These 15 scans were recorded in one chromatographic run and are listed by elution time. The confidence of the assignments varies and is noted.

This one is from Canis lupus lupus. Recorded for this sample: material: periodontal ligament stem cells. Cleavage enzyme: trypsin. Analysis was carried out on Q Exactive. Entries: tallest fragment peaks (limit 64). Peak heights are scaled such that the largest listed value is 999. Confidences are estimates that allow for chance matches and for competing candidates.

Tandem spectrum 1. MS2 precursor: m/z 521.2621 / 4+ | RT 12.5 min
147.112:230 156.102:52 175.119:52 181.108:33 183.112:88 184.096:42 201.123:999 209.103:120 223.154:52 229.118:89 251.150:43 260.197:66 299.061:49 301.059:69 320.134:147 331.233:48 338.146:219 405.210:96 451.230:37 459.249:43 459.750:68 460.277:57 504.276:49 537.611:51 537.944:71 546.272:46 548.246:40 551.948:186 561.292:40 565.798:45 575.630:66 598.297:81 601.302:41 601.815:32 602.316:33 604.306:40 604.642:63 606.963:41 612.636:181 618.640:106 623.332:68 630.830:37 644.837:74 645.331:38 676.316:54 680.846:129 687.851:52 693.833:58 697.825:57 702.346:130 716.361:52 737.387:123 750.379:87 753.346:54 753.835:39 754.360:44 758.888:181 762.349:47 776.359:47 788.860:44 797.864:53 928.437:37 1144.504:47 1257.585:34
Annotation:
147.112 → y1
181.108 → int(AH-CO)
201.123 → a2
209.103 → int(AH)
223.154 → int(HI-CO)
229.118 → b2
251.150 → int(HI)
260.197 → y2
320.134 → int(EAH-H2O)
331.233 → y3
338.146 → int(EAH)
451.230 → int(LEAH)
460.277 → y4
548.246 → b5-H2O
551.948 → y14 3+
565.798 → y9 2+
575.630 → y15 3+
618.640 → y16 3+
644.837 → y11 2+
676.316 → b12 2+
693.833 → y12-NH3 2+
702.346 → y12 2+
750.379 → y13-NH3 2+
754.360 → b13 2+
758.888 → y13 2+
776.359 → b7-H2O
Possible identities:
- DLEAHIDSANK[+43.0058]NRDEAIK	moderate, 75%

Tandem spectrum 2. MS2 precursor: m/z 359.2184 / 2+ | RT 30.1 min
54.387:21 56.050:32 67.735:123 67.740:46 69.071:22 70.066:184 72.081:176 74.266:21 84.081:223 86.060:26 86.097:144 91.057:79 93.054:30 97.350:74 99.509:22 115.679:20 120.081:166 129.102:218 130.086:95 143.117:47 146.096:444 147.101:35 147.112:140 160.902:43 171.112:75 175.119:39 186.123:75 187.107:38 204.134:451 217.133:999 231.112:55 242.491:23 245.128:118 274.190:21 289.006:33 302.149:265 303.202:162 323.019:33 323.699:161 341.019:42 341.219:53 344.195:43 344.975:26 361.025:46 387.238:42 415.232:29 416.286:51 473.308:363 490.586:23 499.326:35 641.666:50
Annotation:
70.066 → a1
72.081 → immonium V
84.081 → immonium K-NH3
86.097 → immonium L/I
120.081 → immonium F
129.102 → y1-H2O
130.086 → y1-NH3
143.117 → int(GL-CO)
147.112 → y1
171.112 → int(GL)
186.123 → y2-H2O
187.107 → y2-NH3
204.134 → y2
217.133 → a2
245.128 → b2
302.149 → b3
303.202 → y3
387.238 → a4
415.232 → b4
416.286 → y4
473.308 → y5
Possible identities:
- [+26.0157]-AFGLVGK	high, 85%

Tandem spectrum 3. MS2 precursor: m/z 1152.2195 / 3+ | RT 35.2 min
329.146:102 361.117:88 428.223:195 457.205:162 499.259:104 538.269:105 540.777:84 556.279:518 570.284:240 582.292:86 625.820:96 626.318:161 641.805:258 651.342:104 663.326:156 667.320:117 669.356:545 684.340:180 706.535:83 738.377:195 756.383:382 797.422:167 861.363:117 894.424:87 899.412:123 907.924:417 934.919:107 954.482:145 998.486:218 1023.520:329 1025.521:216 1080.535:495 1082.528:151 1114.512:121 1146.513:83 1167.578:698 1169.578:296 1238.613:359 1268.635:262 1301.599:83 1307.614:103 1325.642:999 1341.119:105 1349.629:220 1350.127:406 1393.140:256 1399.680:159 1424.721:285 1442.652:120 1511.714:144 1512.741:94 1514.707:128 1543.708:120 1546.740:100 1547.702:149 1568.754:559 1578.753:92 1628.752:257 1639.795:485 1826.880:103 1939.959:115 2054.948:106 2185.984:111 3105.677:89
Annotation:
329.146 → int(PSGS)
361.117 → int(MDN)
428.223 → y4
457.205 → int(PSGSGA)
499.259 → b6
538.269 → y6-H2O
540.777 → y11 2+
556.279 → y6
570.284 → b7
651.342 → b8-H2O
663.326 → y14 2+
667.320 → y7-NH3
669.356 → b8
684.340 → y7
738.377 → b9-H2O
756.383 → b9
797.422 → y8
954.482 → b11
1023.520 → y10
1025.521 → b12
1080.535 → y11
1082.528 → b13
1167.578 → y12
1169.578 → b14
1238.613 → y13
1268.635 → b15
1307.614 → y14-H2O
1325.642 → y14
1341.119 → y28-NH3 2+
1349.629 → y28 2+
1350.127 → y28 2+ isotope
1393.140 → y29 2+
1399.680 → b16
1424.721 → y15
1442.652 → y30 2+
1514.707 → b17
1568.754 → y17
1578.753 → y34 2+
1628.752 → b18
1639.795 → y18
2054.948 → y21
2185.984 → y22
Possible identities:
- LPSGSGAVSPTAGSVMDNWAGSVSASGPELQGAGHSK with an M+1 precursor	high, 90%
- PLSGSGAVSPTAGSVMDNWAGSVSASGPELQGAGHSK with an M+1 precursor	very low, 5%

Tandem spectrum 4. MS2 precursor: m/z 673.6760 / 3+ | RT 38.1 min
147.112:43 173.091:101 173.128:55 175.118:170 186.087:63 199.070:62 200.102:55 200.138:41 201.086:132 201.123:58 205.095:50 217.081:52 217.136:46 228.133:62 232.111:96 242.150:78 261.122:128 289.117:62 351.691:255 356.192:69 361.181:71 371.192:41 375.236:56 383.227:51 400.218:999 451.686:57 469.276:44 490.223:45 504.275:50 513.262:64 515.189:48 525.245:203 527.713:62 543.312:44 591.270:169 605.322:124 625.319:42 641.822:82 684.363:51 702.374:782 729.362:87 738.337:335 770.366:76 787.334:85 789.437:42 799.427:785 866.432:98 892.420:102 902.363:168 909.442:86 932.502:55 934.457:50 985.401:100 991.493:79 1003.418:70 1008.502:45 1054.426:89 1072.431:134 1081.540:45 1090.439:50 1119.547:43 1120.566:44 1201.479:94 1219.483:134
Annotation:
173.091 → a2
175.118 → y1
201.086 → b2
361.181 → y3
371.192 → int(LQE)
490.223 → y4
513.262 → b5
591.270 → y5
625.319 → y10 2+
738.337 → y6
770.366 → b7
866.432 → b8-NH3
892.420 → y7-NH3
909.442 → y7
991.493 → y8-NH3
1008.502 → y8
1119.547 → y9-NH3
Possible identities:
- AEAQLQELQVK[+43.0058]FTEGER	high, 85%

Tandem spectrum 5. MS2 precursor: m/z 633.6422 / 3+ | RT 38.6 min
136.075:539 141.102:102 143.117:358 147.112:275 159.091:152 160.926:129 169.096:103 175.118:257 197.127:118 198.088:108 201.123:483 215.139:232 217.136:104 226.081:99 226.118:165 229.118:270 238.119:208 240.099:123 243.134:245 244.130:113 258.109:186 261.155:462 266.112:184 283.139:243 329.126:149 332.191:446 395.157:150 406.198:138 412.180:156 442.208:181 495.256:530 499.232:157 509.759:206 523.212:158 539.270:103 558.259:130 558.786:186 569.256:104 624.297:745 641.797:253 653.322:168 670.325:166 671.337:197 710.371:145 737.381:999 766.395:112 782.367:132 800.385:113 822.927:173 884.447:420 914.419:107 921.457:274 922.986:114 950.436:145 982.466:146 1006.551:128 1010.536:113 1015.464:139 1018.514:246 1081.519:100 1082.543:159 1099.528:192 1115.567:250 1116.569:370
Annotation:
136.075 → immonium Y
147.112 → y1
215.139 → int(LE-CO)
240.099 → int(EQ-H2O)
243.134 → int(LE)
244.130 → y2-NH3
258.109 → int(EQ)
261.155 → y2
283.139 → b2-H2O
332.191 → y3
406.198 → int(LEY)
412.180 → b3-H2O
495.256 → y4
499.232 → b8-H2O 2+
558.259 → b4
624.297 → y5
653.322 → b5-H2O
671.337 → b5
737.381 → y6
782.367 → b6-H2O
800.385 → b6
884.447 → y7
914.419 → b7
1015.464 → b8
1081.519 → y9-H2O
1099.528 → y9
Possible identities:
- EK[+43.0058]EQLENTFLEYANK	moderate, 65%
- [+43.0058]-EKEQLENTFLEYANK	very low, 20%

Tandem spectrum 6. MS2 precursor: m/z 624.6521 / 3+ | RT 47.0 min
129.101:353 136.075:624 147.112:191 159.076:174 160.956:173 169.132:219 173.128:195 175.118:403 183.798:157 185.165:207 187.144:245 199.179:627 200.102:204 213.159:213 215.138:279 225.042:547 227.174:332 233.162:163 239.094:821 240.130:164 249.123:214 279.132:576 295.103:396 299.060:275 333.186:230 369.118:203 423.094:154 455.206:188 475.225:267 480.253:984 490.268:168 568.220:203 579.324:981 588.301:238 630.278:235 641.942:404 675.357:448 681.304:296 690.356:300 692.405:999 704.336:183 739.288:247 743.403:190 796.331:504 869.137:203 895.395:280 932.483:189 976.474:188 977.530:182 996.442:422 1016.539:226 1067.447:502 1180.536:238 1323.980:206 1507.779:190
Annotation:
175.118 → y1
333.186 → y3
480.253 → y4
568.220 → b5
579.324 → y5
681.304 → b6
692.405 → y6
796.331 → b7
895.395 → b8
977.530 → y9
1067.447 → b10
1180.536 → b11
Possible identities:
- SDHPMIDVN[+0.9840]GIIVFGTR	high, 95%

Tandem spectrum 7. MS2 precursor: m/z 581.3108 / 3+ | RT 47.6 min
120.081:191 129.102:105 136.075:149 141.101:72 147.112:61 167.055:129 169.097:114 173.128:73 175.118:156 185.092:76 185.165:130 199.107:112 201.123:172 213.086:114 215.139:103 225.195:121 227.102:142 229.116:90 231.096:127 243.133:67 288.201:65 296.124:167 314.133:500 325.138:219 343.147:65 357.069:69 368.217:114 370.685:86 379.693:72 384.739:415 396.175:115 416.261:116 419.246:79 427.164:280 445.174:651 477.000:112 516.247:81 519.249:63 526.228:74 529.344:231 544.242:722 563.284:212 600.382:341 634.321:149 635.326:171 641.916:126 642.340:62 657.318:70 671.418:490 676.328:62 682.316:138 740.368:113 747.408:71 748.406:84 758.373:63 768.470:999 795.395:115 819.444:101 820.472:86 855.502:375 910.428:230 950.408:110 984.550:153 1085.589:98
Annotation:
141.101 → int(PA-CO)
169.097 → int(PA)
175.118 → y1
185.092 → int(SP)
199.107 → a2
213.086 → int(TE-H2O)
215.139 → int(IT)
227.102 → b2
231.096 → int(TE)
288.201 → y2
296.124 → b3-H2O
314.133 → b3
384.739 → y7 2+
416.261 → y3
419.246 → y8-H2O 2+
427.164 → b4-H2O
445.174 → b4
516.247 → a5
526.228 → b5-H2O
529.344 → y4
544.242 → b5
600.382 → y5
671.418 → y6
740.368 → b7-H2O
758.373 → b7
768.470 → y7
855.502 → y8
984.550 → y9
1085.589 → y10
Possible identities:
- [+26.0157]-EASMVITESPAALQLR	high, 90%

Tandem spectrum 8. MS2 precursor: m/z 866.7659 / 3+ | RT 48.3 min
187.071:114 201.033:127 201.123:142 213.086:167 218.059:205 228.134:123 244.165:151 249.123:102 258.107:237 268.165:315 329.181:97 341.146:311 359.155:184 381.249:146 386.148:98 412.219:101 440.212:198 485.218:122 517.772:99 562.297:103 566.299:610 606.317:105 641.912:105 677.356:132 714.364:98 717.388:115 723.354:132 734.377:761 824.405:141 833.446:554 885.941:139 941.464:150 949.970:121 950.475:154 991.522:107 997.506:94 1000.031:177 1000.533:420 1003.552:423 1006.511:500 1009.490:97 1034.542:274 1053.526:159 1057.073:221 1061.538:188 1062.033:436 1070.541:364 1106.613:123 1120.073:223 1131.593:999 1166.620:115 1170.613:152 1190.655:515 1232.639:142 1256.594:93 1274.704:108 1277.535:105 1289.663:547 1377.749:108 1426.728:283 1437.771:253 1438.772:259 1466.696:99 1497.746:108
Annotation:
187.071 → int(GE)
201.123 → int(TV)
228.134 → int(VQ)
249.123 → int(TF)
258.107 → b3
329.181 → int(TVQ)
341.146 → b4-H2O
359.155 → b4
440.212 → b5-H2O
517.772 → y8 2+
566.299 → y9 2+
723.354 → y5
824.405 → y6
885.941 → y15 2+
941.464 → y16-NH3 2+
949.970 → y16 2+
950.475 → y16 2+ isotope
997.506 → y17-H2O 2+
1006.511 → y17 2+
1034.542 → y8
1061.538 → y18-H2O 2+
1062.033 → y18-NH3 2+
1070.541 → y18 2+
1120.073 → y19 2+
1131.593 → y9
1232.639 → y10
1289.663 → y11
1426.728 → y12
1466.696 → b14
1497.746 → y13
Possible identities:
- AGETVQLQC[+57.0215]LAHGTPPLTFQWSR with an M+1 precursor	high, 90%

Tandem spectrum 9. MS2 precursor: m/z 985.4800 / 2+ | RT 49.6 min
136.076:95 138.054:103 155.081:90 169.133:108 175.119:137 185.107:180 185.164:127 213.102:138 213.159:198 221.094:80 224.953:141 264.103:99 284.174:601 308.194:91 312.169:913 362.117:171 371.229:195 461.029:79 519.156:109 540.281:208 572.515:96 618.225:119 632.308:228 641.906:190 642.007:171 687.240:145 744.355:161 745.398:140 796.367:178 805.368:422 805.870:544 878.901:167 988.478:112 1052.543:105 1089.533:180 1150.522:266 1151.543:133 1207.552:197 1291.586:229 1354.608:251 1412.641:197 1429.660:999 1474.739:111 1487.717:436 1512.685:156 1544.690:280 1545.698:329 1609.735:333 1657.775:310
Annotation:
175.119 → y1
185.164 → a2
213.159 → b2
796.367 → y15-H2O 2+
805.368 → y15 2+
805.870 → y15 2+ isotope
878.901 → y16 2+
1150.522 → y10
1207.552 → y11
1354.608 → y12
1512.685 → y14
1609.735 → y15
Possible identities:
- LVFPGTFGPFSEGFSHSR with an M+1 precursor	high, 90%

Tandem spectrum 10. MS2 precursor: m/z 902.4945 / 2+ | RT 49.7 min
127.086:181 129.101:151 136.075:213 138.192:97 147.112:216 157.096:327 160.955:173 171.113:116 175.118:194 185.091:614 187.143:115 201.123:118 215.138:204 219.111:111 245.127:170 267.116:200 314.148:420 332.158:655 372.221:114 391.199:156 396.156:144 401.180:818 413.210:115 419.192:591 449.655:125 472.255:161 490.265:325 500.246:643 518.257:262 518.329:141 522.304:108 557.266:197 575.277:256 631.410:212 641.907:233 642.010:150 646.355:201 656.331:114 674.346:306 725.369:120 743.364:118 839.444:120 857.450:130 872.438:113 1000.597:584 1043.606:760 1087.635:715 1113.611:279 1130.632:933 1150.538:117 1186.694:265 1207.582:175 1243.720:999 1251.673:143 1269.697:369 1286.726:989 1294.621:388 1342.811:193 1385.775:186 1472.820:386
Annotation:
129.101 → y1-H2O
147.112 → y1
157.096 → a2
185.091 → b2
201.123 → int(SL)
245.127 → int(PF)
314.148 → b3-H2O
332.158 → b3
372.221 → int(LSK[+43.0058])
401.180 → b4-H2O
419.192 → b4
490.265 → a5
500.246 → b5-H2O
518.257 → b5
518.329 → y4
522.304 → y9 2+
557.266 → b6-H2O
575.277 → b6
631.410 → y5
646.355 → a7
656.331 → b7-H2O
674.346 → b7
743.364 → b8-H2O
1043.606 → y9
1113.611 → y10-NH3
1130.632 → y10
1269.697 → y12-NH3
1286.726 → y12
1385.775 → y13
1472.820 → y14
Possible identities:
- SPFSVGVSPSLDLSK[+43.0058]IK	high, 85%

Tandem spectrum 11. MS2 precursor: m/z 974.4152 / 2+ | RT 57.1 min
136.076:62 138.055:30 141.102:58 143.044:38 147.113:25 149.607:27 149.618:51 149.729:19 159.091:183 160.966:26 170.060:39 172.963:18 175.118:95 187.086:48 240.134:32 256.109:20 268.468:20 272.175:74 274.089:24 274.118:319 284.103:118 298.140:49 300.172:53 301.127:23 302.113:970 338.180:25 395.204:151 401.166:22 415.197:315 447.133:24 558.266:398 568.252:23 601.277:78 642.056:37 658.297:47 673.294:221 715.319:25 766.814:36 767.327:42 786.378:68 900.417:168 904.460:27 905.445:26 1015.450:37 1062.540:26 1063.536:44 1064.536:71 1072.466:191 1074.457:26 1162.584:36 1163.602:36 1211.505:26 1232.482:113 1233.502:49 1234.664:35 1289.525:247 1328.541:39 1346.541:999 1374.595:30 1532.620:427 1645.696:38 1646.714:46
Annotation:
136.076 → immonium Y
159.091 → immonium W
175.118 → y1
272.175 → int(WL-CO)
274.118 → a2
284.103 → b2-H2O
300.172 → int(WL)
301.127 → int(WGG)
302.113 → b2
338.180 → y2
395.204 → y3
415.197 → b3
558.266 → y4
601.277 → b4
658.297 → b5
673.294 → y5
715.319 → b6
766.814 → y13 2+
786.378 → y6
900.417 → y7
1015.450 → y8
1072.466 → y9
1289.525 → y11
1328.541 → y12-H2O
1346.541 → y12
1532.620 → y13
1645.696 → y14
Possible identities:
- DWLWGGC[+57.0215]GDNIDYGYR with an M+1 precursor	high, 90%

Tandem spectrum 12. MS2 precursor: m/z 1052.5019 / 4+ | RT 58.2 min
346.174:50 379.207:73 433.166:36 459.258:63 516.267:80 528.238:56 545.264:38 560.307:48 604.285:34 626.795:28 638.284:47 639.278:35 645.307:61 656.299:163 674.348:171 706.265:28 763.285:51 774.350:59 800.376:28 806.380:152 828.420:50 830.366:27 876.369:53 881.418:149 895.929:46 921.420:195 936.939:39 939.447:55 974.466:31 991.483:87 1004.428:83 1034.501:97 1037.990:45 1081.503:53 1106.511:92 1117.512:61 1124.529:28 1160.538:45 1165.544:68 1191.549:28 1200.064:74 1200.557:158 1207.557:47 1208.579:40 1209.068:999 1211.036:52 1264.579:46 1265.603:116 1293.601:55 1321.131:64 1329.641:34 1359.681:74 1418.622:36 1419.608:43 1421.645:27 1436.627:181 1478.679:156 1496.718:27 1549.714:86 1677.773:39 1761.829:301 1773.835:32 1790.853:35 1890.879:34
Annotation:
346.174 → b3
379.207 → y3
459.258 → b4
516.267 → y4
528.238 → int(PGTSGQ)
560.307 → b5
645.307 → y5
674.348 → b6
774.350 → y6
806.380 → y22 3+
828.420 → b8
881.418 → y15 2+
921.420 → y7
936.939 → y16-NH3 2+
974.466 → b9-NH3
991.483 → b9
1034.501 → y8
1037.990 → y18 2+
1081.503 → y19 2+
1106.511 → b10
1160.538 → y21 2+
1165.544 → y9
1200.064 → y22-H2O 2+
1200.557 → y22-NH3 2+
1207.557 → b11
1209.068 → y22 2+
1264.579 → b12
1265.603 → y23 2+
1293.601 → y10
1321.131 → y24-NH3 2+
1329.641 → y24 2+
1418.622 → b14-H2O
1419.608 → b14-NH3
1421.645 → y11
1436.627 → b14
1478.679 → y12
1549.714 → b15
1677.773 → b16
1761.829 → y15
1773.835 → b17-NH3
1790.853 → b17
Possible identities:
- TPFITNPGYDTGN[+0.9840]GIQLPGTSGQQPSVGQQMIFEEHGFR	high, 90%

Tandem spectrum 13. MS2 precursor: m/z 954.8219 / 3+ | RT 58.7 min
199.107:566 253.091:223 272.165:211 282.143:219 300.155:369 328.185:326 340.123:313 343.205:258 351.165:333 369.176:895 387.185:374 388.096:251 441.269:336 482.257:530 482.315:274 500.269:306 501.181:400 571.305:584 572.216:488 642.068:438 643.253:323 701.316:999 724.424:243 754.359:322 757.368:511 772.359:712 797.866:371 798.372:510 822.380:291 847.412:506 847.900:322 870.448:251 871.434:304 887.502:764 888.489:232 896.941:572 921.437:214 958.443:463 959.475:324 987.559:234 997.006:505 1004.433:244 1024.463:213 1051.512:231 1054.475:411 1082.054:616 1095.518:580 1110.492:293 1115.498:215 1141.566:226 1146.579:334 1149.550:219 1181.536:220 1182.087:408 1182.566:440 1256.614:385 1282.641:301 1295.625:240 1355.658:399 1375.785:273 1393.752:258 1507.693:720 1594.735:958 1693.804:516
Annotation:
199.107 → b2
272.165 → a3
282.143 → b3-H2O
300.155 → b3
351.165 → y6 2+
369.176 → b4-H2O
387.185 → b4
482.257 → b5-H2O
500.269 → b5
571.305 → b6
701.316 → y6
754.359 → y14 2+
757.368 → b8
772.359 → y7
797.866 → y15 2+
798.372 → y15 2+ isotope
847.412 → y16 2+
870.448 → b9
871.434 → y8
896.941 → y17 2+
958.443 → y9
997.006 → y19 2+
1082.054 → y21 2+
1095.518 → y10
1146.579 → y22 2+
1182.087 → y23 2+
1295.625 → y12
1507.693 → y14
1594.735 → y15
1693.804 → y16
Possible identities:
- [+26.0157]-TATSLAEGLSLVVSPDSIHSVAPENEGR	high, 90%

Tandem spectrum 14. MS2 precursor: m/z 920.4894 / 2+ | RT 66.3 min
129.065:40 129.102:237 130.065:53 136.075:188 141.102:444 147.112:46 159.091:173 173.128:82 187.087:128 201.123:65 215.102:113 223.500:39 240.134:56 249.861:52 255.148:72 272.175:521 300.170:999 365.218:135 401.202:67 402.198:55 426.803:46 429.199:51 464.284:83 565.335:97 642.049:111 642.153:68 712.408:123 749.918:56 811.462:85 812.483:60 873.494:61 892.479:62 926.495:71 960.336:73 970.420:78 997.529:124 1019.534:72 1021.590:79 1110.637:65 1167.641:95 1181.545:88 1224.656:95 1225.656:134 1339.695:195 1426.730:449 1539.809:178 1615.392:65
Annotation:
129.102 → y1-H2O
147.112 → y1
159.091 → immonium W
201.123 → y2-NH3
215.102 → int(DV)
272.175 → a2
300.170 → b2
365.218 → y3
464.284 → y4
565.335 → y5
712.408 → y6
811.462 → y7
926.495 → y8
997.529 → y9
1110.637 → y10
1167.641 → y11
1224.656 → y12
1225.656 → y12 isotope
1339.695 → y13
1426.730 → y14
1539.809 → y15
Possible identities:
- IWISN[+0.9840]GGLADVFTVFAK with an M+1 precursor	high, 90%

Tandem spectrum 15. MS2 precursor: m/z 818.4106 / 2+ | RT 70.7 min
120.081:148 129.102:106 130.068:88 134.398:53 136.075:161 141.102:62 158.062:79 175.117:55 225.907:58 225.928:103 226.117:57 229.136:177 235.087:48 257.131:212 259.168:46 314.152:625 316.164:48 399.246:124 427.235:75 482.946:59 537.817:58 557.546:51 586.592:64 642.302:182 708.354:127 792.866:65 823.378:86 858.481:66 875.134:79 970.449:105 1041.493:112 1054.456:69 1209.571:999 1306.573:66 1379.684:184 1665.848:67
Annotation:
120.081 → immonium F
130.068 → a1
158.062 → b1
175.117 → y1
229.136 → a2
257.131 → b2
314.152 → b3
316.164 → y3-NH3
427.235 → b4
708.354 → y6
823.378 → y7
970.449 → y8
1041.493 → y9
1209.571 → y11
1379.684 → y13
Possible identities:
- [+26.0157]-MVGLPAAFDMMLTGR	high, 85%